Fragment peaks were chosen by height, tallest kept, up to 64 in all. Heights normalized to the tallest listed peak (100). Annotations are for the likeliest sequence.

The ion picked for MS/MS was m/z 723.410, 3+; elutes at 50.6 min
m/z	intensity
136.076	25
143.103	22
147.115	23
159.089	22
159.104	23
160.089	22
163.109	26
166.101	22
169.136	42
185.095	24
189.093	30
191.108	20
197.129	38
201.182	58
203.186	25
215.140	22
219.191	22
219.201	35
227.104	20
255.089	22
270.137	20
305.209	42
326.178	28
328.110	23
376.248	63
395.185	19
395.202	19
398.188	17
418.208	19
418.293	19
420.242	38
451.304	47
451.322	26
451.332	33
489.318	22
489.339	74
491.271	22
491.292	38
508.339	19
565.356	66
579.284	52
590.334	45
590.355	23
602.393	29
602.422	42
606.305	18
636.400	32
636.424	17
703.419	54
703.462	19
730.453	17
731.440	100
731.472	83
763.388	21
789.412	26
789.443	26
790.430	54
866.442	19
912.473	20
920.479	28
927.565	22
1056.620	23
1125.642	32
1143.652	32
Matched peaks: 731.472 b4+ | 489.339 b2+ | 565.356 y3+ | 376.248 b1+ | 602.422 b3+ | 1125.642 b8-H2O+ | 636.400 y4+ | 1143.652 b8+ | 451.322 y1+ | 1056.620 b7+ | 927.565 b6+ | 508.339 y2+ | 703.462 a4+
Possible sequences:
  (itraq8)-ALIEPVESLFEAGGK(itraq8), secure
Modifications: an iTRAQ 8-plex tag on the N-terminus and an iTRAQ 8-plex tag on K15 | Theoretical neutral mass: 2167.2350 Da | Share of listed intensity explained: 26% | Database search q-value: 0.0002 | Order taken from the database: P5-V6, L9-E11

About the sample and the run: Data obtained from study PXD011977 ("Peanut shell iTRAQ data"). Organism: Arachis hypogaea. Conditions of this sample: run type: fraction series; material: shell; extract: high-pH reversed-phase peptide fraction; itraq channels: mixed treatment conditions. Protease used: trypsin. Measurements were performed with TripleTOF 5600 as the instrument.